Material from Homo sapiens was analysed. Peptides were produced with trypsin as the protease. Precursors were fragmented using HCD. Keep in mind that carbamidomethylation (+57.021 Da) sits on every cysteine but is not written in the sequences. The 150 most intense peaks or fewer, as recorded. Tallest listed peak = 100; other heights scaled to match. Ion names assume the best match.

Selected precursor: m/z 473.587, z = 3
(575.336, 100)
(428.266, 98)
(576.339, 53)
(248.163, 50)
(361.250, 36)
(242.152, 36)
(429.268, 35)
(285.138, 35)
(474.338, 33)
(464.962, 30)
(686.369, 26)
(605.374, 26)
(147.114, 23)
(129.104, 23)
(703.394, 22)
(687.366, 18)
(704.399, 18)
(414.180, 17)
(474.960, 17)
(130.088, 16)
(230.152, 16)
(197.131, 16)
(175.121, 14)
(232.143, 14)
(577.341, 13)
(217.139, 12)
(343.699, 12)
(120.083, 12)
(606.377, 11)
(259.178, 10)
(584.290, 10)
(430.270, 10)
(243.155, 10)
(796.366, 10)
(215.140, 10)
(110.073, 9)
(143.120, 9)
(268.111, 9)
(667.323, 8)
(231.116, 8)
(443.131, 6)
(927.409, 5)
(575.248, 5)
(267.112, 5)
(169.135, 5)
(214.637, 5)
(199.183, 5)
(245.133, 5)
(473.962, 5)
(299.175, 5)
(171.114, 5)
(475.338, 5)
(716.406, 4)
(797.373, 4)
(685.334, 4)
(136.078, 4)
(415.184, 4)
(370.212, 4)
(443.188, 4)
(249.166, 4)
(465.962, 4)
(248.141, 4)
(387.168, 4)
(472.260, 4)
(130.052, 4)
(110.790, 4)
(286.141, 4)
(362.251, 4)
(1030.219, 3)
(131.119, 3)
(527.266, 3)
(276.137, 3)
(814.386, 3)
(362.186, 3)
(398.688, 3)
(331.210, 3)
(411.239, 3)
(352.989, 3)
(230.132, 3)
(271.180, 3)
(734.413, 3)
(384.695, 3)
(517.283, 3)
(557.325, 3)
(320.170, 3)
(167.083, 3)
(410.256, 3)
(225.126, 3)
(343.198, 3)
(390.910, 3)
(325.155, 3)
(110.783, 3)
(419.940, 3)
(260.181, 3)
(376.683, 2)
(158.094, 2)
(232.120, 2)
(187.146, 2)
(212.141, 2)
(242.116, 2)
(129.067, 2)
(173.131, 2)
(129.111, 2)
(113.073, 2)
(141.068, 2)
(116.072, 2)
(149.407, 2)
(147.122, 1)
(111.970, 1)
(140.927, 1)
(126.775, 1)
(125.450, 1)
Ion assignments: y1 147.11 | y2 248.16 | y3 361.25 | y5 605.37 | y6 734.41 | b2 285.14 | b3 414.18 | b4 527.27 | b5 584.29 | b6 685.33 | b7 814.39 | y1-H2O 129.10 | y1-NH3 130.09 | y2-H2O 230.15 | y2-NH3 2+ 116.07 | y6-H2O 716.41 | b6-H2O 667.32 | b7-H2O 796.37 | b7-H2O 2+ 398.69 | b8-H2O 927.41 | immonium H 110.07 | immonium F 120.08 | y2 M+1 249.17 | b2 M+1 286.14 | y3 M+1 362.25 | b3 M+1 415.18 | y5 M+1 606.38 | b7-H2O M+1 797.37
Rank 1: FHELGTEMIITK - 65%; else FHEIGTEMIITK - 35%
Mass alone cannot separate the I and L versions.
Neutral mass: 1417.739 Da